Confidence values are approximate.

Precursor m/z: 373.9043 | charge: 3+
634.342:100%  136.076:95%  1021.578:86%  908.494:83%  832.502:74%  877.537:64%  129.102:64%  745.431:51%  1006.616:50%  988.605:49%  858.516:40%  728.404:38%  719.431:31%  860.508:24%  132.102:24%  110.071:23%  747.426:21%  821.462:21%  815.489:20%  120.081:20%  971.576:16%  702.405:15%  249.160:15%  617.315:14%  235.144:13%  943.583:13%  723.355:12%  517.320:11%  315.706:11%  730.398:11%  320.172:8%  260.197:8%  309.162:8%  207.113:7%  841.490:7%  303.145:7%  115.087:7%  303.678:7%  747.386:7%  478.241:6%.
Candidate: RYASRLIKL
Confidence: 99%
Modifications: none
Elemental formula: C51H90N16O12
Theoretical neutral mass: 1118.6924 Da
Mass error: -1.2 ppm
Bond coverage: 6 of 8
Organism: Homo sapiens
Residues whose order the peaks leave open: R1-Y2, A3-S4
Labelled peaks: y1+ at 132.102, imm. Y at 136.076, y2+ at 260.197, b2-NH3+ at 303.145, b5-NH3++ at 309.162, b2+ at 320.172, b4+ at 478.241, b5-NH3+ at 617.315, b5+ at 634.342, a6+ at 719.431, b6-NH3+ at 730.398, b6+ at 747.426, b7+ at 860.508, b8-NH3+ at 971.576, b8+ at 988.605

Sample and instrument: Organism: Homo sapiens. Sample details: material: lung tumor tissue; clinical group: non-small cell lung carcinoma; extract: MHC class I immunoprecipitation (W6/32), eluted peptides. These are peptides measured without any protease digest. Acquisition was done on orbitrap.